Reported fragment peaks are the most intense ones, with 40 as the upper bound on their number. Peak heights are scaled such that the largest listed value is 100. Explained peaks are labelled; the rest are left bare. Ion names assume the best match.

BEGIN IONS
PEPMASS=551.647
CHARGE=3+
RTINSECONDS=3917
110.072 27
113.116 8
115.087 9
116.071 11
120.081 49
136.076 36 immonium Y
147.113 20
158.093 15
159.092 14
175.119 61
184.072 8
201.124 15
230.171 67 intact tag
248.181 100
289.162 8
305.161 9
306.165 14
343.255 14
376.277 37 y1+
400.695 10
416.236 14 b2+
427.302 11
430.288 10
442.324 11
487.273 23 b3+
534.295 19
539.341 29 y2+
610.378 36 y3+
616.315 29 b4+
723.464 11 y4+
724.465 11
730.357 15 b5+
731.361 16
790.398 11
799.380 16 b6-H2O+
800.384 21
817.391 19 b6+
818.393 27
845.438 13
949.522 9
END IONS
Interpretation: [+229.1629]-DAAENSLIAYK[+229.1629]
ID confidence: firm
Formula: C68[13C]8H123N15[15N]2O23
Calculated mass: 1651.9187 Da
Matched intensity: 38%
Bonds covered: 9 of 10
Precursor neutral mass: 1651.919 Da
Order taken from the database: D1-A2

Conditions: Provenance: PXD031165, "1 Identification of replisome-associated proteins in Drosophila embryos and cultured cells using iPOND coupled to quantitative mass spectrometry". Sample organism: Drosophila melanogaster. Sample conditions: extract: iPOND streptavidin pull-down of EdU-labelled nascent chromatin; multiplexed conditions: EdU pulse and thymidine chase replicates. Digestion: trypsin. Method used for fragmentation: HCD.